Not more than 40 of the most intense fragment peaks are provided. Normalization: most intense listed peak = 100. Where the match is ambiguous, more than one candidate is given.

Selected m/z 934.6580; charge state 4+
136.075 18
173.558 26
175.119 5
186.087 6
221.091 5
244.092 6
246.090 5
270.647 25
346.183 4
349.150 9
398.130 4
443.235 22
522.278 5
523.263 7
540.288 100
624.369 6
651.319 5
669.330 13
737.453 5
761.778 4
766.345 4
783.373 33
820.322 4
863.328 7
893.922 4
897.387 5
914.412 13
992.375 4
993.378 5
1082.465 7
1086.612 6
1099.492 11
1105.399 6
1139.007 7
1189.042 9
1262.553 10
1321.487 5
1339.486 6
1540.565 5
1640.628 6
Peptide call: no peptide assigned
Measured neutral mass: 3734.603 Da

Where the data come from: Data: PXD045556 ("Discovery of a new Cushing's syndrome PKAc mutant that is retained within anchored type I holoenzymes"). Species in the dataset: Escherichia coli and Homo sapiens. Sample conditions: material: purified recombinant PKA catalytic subunit; genotype: PKAc W196G; method: nano-LC C18, Orbitrap Fusion, HCD DDA.